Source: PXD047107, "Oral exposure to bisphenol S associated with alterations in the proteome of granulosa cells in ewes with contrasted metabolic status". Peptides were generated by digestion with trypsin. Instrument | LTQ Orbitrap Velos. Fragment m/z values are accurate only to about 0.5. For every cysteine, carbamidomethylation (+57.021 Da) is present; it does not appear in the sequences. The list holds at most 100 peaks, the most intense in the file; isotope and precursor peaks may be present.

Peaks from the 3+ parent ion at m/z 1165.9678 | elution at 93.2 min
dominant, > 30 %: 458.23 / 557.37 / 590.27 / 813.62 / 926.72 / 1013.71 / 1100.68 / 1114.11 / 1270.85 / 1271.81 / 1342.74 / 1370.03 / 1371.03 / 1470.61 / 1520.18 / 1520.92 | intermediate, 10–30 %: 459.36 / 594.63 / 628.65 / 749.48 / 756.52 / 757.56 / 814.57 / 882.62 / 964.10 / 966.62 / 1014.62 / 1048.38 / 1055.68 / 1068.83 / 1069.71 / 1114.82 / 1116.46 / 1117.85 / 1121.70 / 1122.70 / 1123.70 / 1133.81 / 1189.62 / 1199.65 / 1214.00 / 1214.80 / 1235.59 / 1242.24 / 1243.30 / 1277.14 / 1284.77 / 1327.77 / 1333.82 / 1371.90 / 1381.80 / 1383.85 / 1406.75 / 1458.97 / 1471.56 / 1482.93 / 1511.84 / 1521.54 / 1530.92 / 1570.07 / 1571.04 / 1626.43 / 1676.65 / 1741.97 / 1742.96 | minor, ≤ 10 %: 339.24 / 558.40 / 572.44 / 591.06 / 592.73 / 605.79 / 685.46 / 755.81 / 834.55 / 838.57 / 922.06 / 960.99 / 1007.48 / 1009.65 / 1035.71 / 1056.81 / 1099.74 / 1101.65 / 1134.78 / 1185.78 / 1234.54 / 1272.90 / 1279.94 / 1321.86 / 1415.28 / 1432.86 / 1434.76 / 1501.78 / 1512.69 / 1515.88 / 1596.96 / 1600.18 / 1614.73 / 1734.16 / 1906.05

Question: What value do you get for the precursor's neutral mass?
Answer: Evaluating 3 × (m/z − 1.00728) gives 3494.882 Da.

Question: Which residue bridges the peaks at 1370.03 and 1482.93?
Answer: The difference is 112.90, which corresponds to leucine or isoleucine (L/I), residue mass 113.08.

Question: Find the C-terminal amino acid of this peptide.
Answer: K, lysine.

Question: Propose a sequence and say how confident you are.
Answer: LKASLDRPFTSLESAFYSIVGLSSLGAQVPDVK, firm, 99%

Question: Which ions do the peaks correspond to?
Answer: y4 458.23, y5 557.37, y6 685.46, y7 756.52, y8 813.62, y9 926.72, y10 1013.71, y11 1100.68, y12 1214.00, y13 1270.85, y14 1370.03, y15 1482.93, y16 1570.07, y27++ 1434.76, b6 628.65, b13 1458.97, b16++ 882.62, b17++ 964.10, b23++ 1242.24, b26++ 1371.03, b27++ 1406.75, b28++ 1470.61, b29++ 1520.18, y4 isotope 459.36, y5 isotope 558.40, y7 isotope 757.56, y8 isotope 814.57, y10 isotope 1014.62, y11 isotope 1101.65, y13 isotope 1271.81, y16 isotope 1571.04

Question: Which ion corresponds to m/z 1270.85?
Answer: The identity of the m/z 1270.85 peak is y13: the last 13 residues (GLSSLGAQVPDVK), charge 1+.